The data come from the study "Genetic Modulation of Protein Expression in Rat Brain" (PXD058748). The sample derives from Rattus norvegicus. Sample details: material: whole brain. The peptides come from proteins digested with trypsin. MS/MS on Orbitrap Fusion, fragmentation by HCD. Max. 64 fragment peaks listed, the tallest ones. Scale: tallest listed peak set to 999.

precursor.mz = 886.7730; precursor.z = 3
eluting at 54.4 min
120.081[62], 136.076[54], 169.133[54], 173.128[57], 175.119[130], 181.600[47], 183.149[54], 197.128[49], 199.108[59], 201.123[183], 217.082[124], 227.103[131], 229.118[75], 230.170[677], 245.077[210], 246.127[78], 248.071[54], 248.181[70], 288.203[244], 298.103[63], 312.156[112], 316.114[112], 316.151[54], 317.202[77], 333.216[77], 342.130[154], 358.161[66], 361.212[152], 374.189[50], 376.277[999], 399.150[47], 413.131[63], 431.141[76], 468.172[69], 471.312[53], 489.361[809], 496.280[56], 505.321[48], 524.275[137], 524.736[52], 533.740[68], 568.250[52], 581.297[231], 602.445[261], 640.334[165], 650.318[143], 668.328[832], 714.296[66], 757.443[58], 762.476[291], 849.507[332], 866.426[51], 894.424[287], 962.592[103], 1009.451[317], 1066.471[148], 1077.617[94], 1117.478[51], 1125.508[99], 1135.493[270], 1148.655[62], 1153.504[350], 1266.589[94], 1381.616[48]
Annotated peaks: 376.28: y1, 489.36: y2, 602.45: y3, 762.48: y4, 849.51: y5, 962.59: y6, 1077.62: y7, 1148.66: y8, 361.21: b1, 524.28: b2, 581.30: b3, 668.33: b4, 894.42: b6, 1009.45: b7, 1066.47: b8, 1153.50: b9, 1266.59: b10, 1381.62: b11, 650.32: b4-H2O, 1135.49: b9-H2O, 333.22: a1, 496.28: a2, 640.33: a4, 866.43: a6, 1125.51: a9, 173.13: int. SI-CO, 199.11: int. PE-CO, 201.12: int. SI, 217.08: int. ED-CO, 227.10: int. PE, 229.12: int. ID, 245.08: int. ED, 248.07: int. SC[Carbamidomethyl], 298.10: int. DEA-H2O, 316.11: int. DEA, 316.15: int. SID, 342.13: int. PED, 358.16: int. IDE, 399.15: int. PEDG, 431.14: int. DEAD, 136.08: immonium Y, 230.17: intact tag
Putative peptide: [TMT6plex]-MYGSPEDGSIDEADLSC[Carbamidomethyl]ILK[TMT6plex] - high
Mods: a TMT 6/10/11-plex tag on the N-terminus, carbamidomethylation on C17 and a TMT 6/10/11-plex tag on K20
Formula: C108[13C]8H186N24[15N]2O40S2
Matched intensity: 84%
Cleavages seen: 18 of 19
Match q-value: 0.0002
Observed mass: 2657.297 Da
Order not fixed by the main ion series: P5-E6